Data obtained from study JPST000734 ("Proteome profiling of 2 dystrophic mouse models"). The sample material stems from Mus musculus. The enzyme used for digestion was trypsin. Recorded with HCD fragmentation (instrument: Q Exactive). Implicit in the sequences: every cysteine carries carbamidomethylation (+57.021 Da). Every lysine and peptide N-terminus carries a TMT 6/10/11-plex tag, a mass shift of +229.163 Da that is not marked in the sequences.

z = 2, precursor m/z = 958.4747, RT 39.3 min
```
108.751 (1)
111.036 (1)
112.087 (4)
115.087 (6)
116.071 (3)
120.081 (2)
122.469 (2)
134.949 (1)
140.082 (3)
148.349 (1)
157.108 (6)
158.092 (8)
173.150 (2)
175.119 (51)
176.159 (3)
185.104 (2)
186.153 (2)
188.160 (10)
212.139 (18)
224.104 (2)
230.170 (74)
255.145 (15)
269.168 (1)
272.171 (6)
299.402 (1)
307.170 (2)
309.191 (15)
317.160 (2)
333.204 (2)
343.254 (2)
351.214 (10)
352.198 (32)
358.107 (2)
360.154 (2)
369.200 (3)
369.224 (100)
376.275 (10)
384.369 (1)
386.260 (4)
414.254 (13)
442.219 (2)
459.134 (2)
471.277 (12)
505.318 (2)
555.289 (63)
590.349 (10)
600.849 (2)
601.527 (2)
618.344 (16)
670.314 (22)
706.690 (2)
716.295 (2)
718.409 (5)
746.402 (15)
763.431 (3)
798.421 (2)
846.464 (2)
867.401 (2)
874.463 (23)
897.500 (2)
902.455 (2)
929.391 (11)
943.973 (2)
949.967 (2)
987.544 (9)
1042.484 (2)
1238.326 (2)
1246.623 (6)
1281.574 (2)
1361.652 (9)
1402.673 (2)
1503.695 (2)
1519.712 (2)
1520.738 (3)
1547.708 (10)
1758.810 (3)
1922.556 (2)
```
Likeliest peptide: PSGFQQIGSDDGEPPR, 99%
Molecular formula: C79[13C]4H127N22[15N]O29; Precursor mass error: +3.9 ppm; Explained intensity: 79%; Bonds covered: 11 of 15; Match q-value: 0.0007; Organism: Mus musculus
Matched peaks: y3 369.224; tag ion 230.170; y5 555.289; y1 175.119; y3-17 352.198; b6 874.463; y6 670.314; b4 618.344; y2-17 255.145; b5 746.402; b2 414.254; b3 471.277; y9 929.391; y3-18 351.214; a4 590.349; b13 1547.708; b11 1361.652; b7 987.544; y1-17 158.092; y2 272.171; y1-18 157.108; b10 1246.623; a5 718.409; imm R-17 112.087; a2 386.260; a13 1519.712; y10 1042.484; a6 846.464; y12-17 1281.574; imm F 120.081